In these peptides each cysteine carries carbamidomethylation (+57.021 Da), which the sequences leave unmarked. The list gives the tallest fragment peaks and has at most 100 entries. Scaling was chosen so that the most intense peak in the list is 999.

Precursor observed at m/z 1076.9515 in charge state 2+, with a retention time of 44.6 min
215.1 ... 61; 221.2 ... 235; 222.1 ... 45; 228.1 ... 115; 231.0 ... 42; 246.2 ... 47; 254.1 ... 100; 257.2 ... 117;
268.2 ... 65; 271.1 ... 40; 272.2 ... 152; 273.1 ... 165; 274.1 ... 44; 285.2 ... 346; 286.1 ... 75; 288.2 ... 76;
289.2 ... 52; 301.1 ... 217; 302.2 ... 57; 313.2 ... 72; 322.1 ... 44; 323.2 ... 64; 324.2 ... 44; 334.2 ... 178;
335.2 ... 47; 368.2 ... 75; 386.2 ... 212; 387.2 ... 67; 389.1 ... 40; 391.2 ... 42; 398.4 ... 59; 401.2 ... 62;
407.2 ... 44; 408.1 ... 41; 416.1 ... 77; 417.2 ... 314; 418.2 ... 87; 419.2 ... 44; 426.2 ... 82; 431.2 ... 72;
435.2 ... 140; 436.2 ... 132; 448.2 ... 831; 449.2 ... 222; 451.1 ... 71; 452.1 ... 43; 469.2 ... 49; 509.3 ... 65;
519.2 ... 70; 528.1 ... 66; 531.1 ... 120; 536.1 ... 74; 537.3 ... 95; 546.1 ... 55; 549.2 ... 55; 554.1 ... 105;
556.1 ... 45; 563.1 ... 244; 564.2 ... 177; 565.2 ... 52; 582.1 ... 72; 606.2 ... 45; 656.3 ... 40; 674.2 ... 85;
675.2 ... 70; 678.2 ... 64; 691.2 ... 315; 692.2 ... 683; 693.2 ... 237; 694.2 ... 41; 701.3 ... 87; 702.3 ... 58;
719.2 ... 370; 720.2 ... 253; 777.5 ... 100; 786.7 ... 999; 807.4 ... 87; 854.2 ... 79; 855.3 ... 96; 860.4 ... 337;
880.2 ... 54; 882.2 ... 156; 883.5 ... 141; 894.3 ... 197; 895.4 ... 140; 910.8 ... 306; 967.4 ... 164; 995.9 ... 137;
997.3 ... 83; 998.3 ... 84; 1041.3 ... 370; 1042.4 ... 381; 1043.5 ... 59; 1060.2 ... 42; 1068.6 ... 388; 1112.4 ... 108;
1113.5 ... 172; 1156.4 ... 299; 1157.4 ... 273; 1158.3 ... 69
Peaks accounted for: 288.2 -> y2 +LR, 448.2 -> y3 +C, 563.1 -> y4 +D, 692.2 -> y5 +E, 807.4 -> y6 +D, 894.3 -> y7 +S, 1041.3 -> y8 +F, 1156.4 -> y9 +D, 910.8 -> y14++, 334.2 -> b3 +YGL, 435.2 -> b4 +T, 582.1 -> b5 +F, 719.2 -> b6 +H, 882.2 -> b7 +Y, 997.3 -> b8 +D, 1112.4 -> b9 +D, 271.1 -> y2-NH3, 431.2 -> y3-NH3, 546.1 -> y4-NH3, 417.2 -> b4-H2O, 701.3 -> b6-H2O, 407.2 -> a4, 691.2 -> a6, 854.2 -> a7, 674.2 -> y5-H2O or b11++, 418.2 -> b4-H2O 13C, 449.2 -> y3 13C, 693.2 -> y5 13C, 895.4 -> y7 13C, 1157.4 -> y9 13C
Best hit: YGLTFHYDDFSDEDCLR (99%)
Mass error: +1.9 ppm
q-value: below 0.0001
Source protein: Cystathionine gamma-synthase/O-acetylhomoserine (thiol)-lyase (metI, O31631)
Residues: 114-130
Protein's organism: Bacillus subtilis
Order not fixed by the main ion series: Y1-L3, L16-R17

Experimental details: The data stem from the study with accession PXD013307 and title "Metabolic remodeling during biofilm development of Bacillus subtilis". Sample origin: Bacillus subtilis subsp. subtilis NCIB 3610 = ATCC 6051 = DSM 10. For digestion, trypsin was used. Method used for fragmentation: HCD. Fragment masses are of low resolution, good to about 0.5 m/z.